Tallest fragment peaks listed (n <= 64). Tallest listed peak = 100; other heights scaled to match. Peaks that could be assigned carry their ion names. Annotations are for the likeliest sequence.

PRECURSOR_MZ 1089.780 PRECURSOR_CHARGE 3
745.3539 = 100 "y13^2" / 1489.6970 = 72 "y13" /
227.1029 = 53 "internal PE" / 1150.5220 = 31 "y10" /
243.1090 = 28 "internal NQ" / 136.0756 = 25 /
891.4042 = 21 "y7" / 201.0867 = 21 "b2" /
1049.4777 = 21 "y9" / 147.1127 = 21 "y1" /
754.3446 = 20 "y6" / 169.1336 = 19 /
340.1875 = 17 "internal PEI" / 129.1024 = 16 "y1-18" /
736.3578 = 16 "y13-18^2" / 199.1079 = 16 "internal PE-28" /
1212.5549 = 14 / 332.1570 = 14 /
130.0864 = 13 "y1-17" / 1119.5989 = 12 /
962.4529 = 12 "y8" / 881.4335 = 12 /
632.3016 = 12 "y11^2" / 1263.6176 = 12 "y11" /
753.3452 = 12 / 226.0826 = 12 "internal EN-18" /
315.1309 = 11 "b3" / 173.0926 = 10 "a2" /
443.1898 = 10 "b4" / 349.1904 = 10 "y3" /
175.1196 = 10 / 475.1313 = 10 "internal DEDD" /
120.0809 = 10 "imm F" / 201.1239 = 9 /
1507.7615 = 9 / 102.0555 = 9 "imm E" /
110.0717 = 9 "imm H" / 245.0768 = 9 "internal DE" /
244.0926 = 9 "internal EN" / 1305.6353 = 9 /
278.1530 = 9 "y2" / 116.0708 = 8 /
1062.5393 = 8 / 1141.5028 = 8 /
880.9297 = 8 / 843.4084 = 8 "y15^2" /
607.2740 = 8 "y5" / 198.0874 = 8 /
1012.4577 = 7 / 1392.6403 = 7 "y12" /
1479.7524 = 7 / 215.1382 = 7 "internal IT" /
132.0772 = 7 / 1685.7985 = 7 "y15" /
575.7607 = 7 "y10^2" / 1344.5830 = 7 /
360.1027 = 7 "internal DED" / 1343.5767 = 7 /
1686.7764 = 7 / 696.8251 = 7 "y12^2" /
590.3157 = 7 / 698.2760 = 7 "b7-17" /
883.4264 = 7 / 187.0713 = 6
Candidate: AENQNSAMDM[+15.9949]DEDDPVPEITSAHFEEAMK
Conf.: tentative, 50%
Other contenders: AENQNSAM[+15.9949]DMDEDDPVPEITSAHFEEAMK - tentative, 45%
The peaks do not settle the modification site.
Precursor neutral mass: 3266.318 Da

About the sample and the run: Sample: Drosophila melanogaster. The proteins had been digested by trypsin. Tandem mass spectra were obtained on Q Exactive by means of HCD fragmentation.